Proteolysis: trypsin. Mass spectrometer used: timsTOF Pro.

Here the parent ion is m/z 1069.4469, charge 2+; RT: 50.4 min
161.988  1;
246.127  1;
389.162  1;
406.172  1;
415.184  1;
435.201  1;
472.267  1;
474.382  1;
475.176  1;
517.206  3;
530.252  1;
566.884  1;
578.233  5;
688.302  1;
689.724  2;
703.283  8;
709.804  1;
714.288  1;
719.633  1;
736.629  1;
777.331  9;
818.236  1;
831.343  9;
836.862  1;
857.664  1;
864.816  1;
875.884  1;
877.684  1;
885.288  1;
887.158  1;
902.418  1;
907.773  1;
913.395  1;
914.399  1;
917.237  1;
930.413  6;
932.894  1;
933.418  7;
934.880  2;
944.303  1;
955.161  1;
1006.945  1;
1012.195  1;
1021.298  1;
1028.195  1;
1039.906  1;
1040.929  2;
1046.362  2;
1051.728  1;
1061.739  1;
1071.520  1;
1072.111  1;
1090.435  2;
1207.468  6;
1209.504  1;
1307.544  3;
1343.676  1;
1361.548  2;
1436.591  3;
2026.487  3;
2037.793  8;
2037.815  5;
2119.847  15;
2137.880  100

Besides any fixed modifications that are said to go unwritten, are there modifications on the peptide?
Yes, list carbamidomethylation on C1, carbamidomethylation on C8 and carbamidomethylation on C14.

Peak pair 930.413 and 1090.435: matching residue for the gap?
Delta = 160.022; match: cysteine (C) with carbamidomethylation (residue mass 160.031).

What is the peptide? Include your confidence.
C[+57.0215]IDQWQVC[+57.0215]DGVAQC[+57.0215]QDR - confident

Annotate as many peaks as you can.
{"246.13": "a(2)", "517.21": "b(4)", "578.23": "y(4)", "703.28": "b(5)", "777.33": "y(6)", "831.34": "b(6)", "902.42": "a(7)", "913.40": "b(7)-NH3", "914.40": "b(7)-NH3 M+1", "930.41": "b(7)", "932.89": "y(15)^2", "933.42": "y(8)", "1090.44": "b(8)", "1307.54": "y(11)", "1361.55": "b(11)", "2137.88": "prec"}